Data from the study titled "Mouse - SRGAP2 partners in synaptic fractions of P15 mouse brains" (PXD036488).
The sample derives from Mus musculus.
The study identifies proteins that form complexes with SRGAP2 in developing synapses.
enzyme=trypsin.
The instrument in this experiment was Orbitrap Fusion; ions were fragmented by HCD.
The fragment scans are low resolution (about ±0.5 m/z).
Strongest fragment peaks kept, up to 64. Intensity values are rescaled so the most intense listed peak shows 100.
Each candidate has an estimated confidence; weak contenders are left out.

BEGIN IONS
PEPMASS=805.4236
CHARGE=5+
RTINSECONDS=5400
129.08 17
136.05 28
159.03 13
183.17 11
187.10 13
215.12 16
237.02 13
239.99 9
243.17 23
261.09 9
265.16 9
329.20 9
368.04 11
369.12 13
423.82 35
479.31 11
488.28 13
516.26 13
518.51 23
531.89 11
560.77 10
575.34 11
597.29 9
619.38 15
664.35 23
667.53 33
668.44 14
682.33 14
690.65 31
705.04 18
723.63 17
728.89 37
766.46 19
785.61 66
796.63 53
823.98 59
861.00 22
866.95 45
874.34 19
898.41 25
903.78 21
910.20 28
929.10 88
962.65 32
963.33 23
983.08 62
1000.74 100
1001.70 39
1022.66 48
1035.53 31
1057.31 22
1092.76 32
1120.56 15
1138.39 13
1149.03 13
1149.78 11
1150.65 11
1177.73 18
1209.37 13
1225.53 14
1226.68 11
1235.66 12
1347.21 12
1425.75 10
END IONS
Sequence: LELGHNPLTYTGEEDGLALPGLRELALDHGSLQALGPR (confidence 99%)
PTMs: none; Chemical formula: C177H284N50O57; Calculated monoisotopic mass: 4022.0861 Da; Error: -1.1 ppm; Bond coverage: 17 of 37; Source protein: Chondroadherin-like protein (Chadl, E9Q7T7); Protein's organism: Mus musculus; Observed mass: 4022.082 Da; Stretches of unproven order: L1-E2, L3-N6, P7-L8, P20-D28, G30-L35, G36-R38
Annotated peaks: y19^2+ at 1000.74; y27^3+ at 929.10; y23^3+ at 785.61; y24^3+ at 823.98; y25^3+ or y16^2+ at 866.95; y21^3+ at 728.89; y19^3+ at 667.53; y21^2+ at 1092.76; y28^3+ at 962.65; y10 at 1035.53; y26^3+ at 910.20; imm. Y at 136.05; y9 at 898.41; b2 at 243.17; y10^2+ at 518.51; b6 at 664.35; y20^2+ at 1057.31; b8 at 874.34; y23^2+ at 1177.73; a2 at 215.12; b10-H2O or y32^3+ at 1120.56; y22^2+ at 1149.03; b10 at 1138.39; b9^2+ at 488.28; y24^2+ at 1235.66; b13 at 1425.75; y3 at 329.20